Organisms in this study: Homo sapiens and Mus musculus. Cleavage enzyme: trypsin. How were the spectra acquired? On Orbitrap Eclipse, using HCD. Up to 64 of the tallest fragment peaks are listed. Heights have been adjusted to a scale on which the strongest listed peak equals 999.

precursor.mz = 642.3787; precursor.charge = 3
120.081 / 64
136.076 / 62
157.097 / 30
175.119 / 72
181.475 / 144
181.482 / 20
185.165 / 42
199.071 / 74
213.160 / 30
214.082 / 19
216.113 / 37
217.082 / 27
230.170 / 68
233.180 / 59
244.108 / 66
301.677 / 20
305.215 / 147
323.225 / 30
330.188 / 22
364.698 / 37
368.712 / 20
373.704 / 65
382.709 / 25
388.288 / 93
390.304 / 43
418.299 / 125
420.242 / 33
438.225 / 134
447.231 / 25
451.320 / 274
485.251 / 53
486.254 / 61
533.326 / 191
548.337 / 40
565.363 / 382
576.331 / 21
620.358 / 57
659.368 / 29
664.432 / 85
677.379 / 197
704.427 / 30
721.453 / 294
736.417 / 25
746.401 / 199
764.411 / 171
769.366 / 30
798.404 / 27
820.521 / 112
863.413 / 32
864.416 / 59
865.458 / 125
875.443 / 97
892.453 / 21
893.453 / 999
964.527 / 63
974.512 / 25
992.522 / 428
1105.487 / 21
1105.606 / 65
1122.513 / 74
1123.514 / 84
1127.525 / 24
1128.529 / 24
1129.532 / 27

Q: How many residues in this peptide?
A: Peptide length = 13 residues.

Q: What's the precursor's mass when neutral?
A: 1924.114 Da, found by subtracting 1.00728 from the m/z and multiplying the difference by 3.

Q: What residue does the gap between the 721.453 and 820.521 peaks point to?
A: The observed gap, 99.068, agrees with the residue mass of valine (V), 99.068.

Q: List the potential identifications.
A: (+304.21)-IDSGSEVIVGVNK(+304.21)
Estimated confidence: confident

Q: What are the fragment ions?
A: {"internal VG": 157.097, "internal VI-CO": 185.165, "internal SE-H2O": 199.071, "internal VI": 213.160, "internal SE": 217.082, "whole tag": 305.215, "a1": 390.304, "b1": 418.299, "y1": 451.320, "b2": 533.326, "y2-NH3": 548.337, "y2": 565.363, "b3": 620.358, "b4-H2O": 659.368, "y3": 664.432, "b4": 677.379, "y4-NH3": 704.427, "y4": 721.453, "a5": 736.417, "b5-H2O": 746.401, "b5": 764.411, "y5": 820.521, "a6": 865.458, "b6-H2O": 875.443, "b6": 893.453, "a7": 964.527, "b7-H2O": 974.512, "b7": 992.522, "b8": 1105.606}